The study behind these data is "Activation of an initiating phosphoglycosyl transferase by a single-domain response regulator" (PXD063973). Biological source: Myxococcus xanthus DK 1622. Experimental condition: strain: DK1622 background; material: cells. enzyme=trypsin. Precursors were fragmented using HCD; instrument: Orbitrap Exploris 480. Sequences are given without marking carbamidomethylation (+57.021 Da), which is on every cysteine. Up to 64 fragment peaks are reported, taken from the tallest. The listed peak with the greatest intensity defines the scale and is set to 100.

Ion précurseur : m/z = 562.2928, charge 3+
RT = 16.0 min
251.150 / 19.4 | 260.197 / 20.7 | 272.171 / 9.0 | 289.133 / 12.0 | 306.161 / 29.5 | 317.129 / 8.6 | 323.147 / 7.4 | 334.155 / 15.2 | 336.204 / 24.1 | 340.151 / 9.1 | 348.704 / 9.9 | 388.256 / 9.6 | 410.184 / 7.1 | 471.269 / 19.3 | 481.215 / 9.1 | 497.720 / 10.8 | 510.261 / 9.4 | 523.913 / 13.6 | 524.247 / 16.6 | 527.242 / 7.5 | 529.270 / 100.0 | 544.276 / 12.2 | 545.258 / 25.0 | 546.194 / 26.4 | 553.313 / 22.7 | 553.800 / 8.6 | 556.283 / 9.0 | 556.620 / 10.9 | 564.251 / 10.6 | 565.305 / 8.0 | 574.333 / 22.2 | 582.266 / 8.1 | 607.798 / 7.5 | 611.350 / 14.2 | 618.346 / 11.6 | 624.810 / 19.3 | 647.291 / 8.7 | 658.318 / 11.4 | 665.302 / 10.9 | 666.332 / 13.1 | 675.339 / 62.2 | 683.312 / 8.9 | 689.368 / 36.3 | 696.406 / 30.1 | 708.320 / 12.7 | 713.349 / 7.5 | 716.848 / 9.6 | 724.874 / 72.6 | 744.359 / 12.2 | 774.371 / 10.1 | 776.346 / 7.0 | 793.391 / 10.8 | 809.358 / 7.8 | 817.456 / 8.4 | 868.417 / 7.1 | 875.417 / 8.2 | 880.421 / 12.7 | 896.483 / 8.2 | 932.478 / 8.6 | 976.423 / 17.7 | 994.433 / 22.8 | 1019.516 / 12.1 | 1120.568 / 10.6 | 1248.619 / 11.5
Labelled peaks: y2 = 260.197; y4 = 388.256; y5 = 574.333; y6 = 689.368; y7 = 817.456; y8 = 932.478; y9 = 1019.516; y9²⁺ = 510.261; y10 = 1120.568; y12 = 1248.619; y12²⁺ = 624.810; y13²⁺ = 675.339; y14²⁺ = 724.874; y15²⁺ = 793.391; y15³⁺ = 529.270; b3 = 336.204; b6 = 565.305; b9 = 868.417; b11²⁺ = 556.283; b14²⁺ = 713.349; y13-H2O²⁺ = 666.332; prec-NH3³⁺ = 556.620
Candidate: VHVTGATSDKDWGALK (almost certain)
PTMs: none | Elemental formula: C74H117N21O24 | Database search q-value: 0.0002 | Organism: Myxococcus xanthus | Precursor neutral mass: 1683.857 Da | Peptide ends: one end was not made by the enzyme | Stretches of unproven order: G5-A6, G13-A14, L15-K16